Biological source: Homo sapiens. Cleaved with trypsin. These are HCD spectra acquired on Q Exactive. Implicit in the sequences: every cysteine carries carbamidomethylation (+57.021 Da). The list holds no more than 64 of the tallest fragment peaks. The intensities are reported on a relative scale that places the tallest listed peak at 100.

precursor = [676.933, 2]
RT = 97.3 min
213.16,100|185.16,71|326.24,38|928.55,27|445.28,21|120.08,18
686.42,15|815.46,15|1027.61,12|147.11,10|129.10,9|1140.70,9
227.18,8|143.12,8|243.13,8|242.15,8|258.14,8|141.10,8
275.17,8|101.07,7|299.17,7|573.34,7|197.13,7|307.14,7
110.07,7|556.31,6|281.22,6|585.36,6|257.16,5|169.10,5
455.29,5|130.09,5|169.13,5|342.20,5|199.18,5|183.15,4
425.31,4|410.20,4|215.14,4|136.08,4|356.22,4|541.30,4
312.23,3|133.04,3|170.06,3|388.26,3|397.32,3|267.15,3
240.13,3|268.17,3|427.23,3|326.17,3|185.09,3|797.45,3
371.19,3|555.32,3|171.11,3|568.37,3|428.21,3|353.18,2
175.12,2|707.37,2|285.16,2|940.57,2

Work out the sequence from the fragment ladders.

The neutral mass calculated from the precursor m/z 676.933 and charge 2+ is 1351.851 Da.

y series read C-terminus first; origin at water plus a proton (19.018):
y1 147.11: +128.09 = K
y2 275.17: +128.06 = Q
y3 388.26: +113.09 = L/I
y4 445.28: +57.02 = G
y5 573.34: +128.06 = Q
y6 686.42: +113.08 = L/I
y7 815.46: +129.04 = E
y8 928.55: +113.09 = L/I
y9 1027.61: +99.06 = V
y10 1140.70: +113.09 = L/I
From the final y ion to the whole peptide (MH+): 212.16 = a gap (could be L/I + V, in either order)

b ladder as read from the N-terminus, with a proton (1.007) as the base:
b2 213.16: +212.15 = a gap (could be L/I + V, in either order)
b3 326.24: +113.08 = L/I
b4 425.31: +99.07 = V

These steps get as far as (212.15 Da)LVLELQGLQK, leaving the gaps open. Read L as L or I.

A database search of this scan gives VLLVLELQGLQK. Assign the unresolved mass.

212.15: VL, 212.152 by calculation
The whole peptide comes to 1351.844 Da, against 1351.851 measured.

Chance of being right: 99%
Peaks accounted for:
- y1, 147.11
- y2, 275.17
- y3, 388.26
- y4, 445.28
- y5, 573.34
- y6, 686.42
- y7, 815.46
- y8, 928.55
- y9, 1027.61
- y10, 1140.70
- b2, 213.16
- b3, 326.24
- b4, 425.31
- y1-H2O, 129.10
- y1-NH3, 130.09
- y2-H2O, 257.16
- y2-NH3, 258.14
- y5-NH3, 556.31
- y7-H2O, 797.45
- a2, 185.16
- a4, 397.32
- GL-CO internal, 143.12
- GL internal, 171.11
- LL-CO internal, 199.18
- LE-CO internal, 215.14
- LL internal, 227.18
- LQ internal, 242.15
- LE internal, 243.13
- LQG internal, 299.17
- VLE internal, 342.20
- ELQ-H2O internal, 353.18
- LEL internal, 356.22
- ELQ internal, 371.19
- LVLE internal, 455.29
- immonium Q, 101.07